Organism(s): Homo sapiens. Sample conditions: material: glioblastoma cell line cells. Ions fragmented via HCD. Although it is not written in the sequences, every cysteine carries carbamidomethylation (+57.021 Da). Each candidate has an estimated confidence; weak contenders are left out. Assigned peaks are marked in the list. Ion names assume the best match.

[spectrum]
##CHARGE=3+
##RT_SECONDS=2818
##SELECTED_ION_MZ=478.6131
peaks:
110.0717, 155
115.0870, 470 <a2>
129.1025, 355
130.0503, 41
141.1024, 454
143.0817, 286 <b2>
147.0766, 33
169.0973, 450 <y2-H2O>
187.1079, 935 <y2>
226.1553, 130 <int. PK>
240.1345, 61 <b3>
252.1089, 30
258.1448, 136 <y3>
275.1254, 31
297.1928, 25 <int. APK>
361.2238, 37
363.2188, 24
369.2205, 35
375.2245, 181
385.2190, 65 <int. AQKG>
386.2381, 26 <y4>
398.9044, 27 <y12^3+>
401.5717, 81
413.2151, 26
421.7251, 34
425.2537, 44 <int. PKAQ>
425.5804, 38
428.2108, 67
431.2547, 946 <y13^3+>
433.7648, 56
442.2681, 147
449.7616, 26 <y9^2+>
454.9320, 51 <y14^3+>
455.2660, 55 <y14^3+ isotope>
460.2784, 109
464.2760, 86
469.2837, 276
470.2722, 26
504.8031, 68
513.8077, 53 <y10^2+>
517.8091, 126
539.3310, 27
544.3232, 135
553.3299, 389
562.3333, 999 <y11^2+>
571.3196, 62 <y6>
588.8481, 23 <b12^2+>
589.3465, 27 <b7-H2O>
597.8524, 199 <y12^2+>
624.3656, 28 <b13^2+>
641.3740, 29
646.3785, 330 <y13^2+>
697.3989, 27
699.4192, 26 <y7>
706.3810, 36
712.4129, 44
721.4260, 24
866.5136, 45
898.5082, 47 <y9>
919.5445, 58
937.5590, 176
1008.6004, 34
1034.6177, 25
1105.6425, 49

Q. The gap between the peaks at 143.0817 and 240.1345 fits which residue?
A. The gap comes to 97.0528. The residue that fits is proline (P), residue mass 97.0528.

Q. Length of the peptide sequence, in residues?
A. Length: 15 residues.

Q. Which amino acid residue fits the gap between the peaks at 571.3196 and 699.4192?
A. The spacing comes out at 128.0996. That corresponds to lysine (K), residue mass 128.0950.

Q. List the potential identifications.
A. AAPAPKAQKGQKAPA
Reliability: 99%
Alternative assignments: -